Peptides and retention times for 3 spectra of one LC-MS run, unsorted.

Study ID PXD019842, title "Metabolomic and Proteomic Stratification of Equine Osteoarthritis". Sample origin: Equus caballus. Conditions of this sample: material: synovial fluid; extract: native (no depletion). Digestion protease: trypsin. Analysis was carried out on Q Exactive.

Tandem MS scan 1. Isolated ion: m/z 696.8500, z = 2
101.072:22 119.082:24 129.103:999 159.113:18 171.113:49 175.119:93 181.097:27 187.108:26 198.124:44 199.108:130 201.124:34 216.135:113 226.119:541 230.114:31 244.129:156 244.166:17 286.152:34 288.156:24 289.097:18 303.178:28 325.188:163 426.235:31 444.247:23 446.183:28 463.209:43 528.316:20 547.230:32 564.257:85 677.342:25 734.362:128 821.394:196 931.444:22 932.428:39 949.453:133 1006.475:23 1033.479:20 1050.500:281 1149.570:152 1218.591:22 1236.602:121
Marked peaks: 175.119: y1, 303.178: y2, 463.209: y3, 564.257: y4, 677.342: y5, 734.362: y6, 821.394: y7, 949.453: y8, 1050.500: y9, 1149.570: y10, 1236.602: y11, 244.129: b2, 444.247: b4, 286.152: y2-NH3, 446.183: y3-NH3, 547.230: y4-NH3, 931.444: y8-H2O, 932.428: y8-NH3, 1033.479: y9-NH3, 226.119: b2-H2O, 325.188: b3-H2O, 426.235: b4-H2O, 129.103: a1, 216.135: a2, 159.113: int. SV-CO, 171.113: int. GL, 187.108: int. SV, 201.124: int. VT, 230.114: int. TQ, 288.156: int. SVT, 289.097: int. C[+57.0215]Q, 101.072: Q immonium
Suggested sequence: [+57.0215]-VSVTQSGLTC[+57.0215]QR, probability 85%
RT (min): 25.9

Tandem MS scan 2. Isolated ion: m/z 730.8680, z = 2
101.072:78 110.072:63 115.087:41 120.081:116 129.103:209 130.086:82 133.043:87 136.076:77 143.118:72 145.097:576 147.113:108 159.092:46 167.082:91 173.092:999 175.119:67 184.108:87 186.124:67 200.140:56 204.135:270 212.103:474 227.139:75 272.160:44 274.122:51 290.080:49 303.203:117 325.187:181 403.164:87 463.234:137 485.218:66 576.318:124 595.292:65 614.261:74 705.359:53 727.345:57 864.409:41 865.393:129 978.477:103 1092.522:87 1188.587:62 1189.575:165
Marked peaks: 147.113: y1, 204.135: y2, 303.203: y3, 463.234: y4, 576.318: y5, 705.359: y6, 865.393: y7, 978.477: y8, 1092.522: y9, 1189.575: y10, 595.292: y10^2, 173.092: b2, 272.160: b3, 129.103: y1-H2O, 130.086: y1-NH3, 186.124: y2-H2O, 145.097: a2, 184.108: int. PN-CO, 212.103: int. PN, 274.122: int. LC[+57.0215], 290.080: int. C[+57.0215]Q[+0.9840], 325.187: int. PNL, 403.164: int. LC[+57.0215]Q[+0.9840], 485.218: int. PNLC[+57.0215], 614.261: int. PNLC[+57.0215]Q[+0.9840], 727.345: int. PNLC[+57.0215]Q[+0.9840]L, 133.043: C(cam) immonium
Suggested sequence: TAVPNLC[+57.0215]Q[+0.9840]LC[+57.0215]VGK, probability 99%
RT (min): 38.0

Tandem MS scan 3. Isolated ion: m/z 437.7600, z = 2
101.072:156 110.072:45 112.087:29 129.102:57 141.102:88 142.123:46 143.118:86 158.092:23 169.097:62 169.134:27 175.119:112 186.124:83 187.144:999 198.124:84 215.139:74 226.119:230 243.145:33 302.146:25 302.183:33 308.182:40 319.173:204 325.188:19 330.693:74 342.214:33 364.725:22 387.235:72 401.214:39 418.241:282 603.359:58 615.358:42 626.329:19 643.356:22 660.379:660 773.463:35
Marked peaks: 175.119: y1, 319.173: y3, 418.241: y4, 603.359: y5, 302.183: y5^2, 660.379: y6, 330.693: y6^2, 773.463: y7, 387.235: y7^2, 215.139: b2, 158.092: y1-NH3, 302.146: y3-NH3, 401.214: y4-NH3, 643.356: y6-NH3, 187.144: a2, 243.145: int. GK[+57.0215], 342.214: int. GK[+57.0215]V, 112.087: R-NH3 immonium
Suggested sequence: TLGK[+57.0215]VGSR, probability 90%
RT (min): 16.9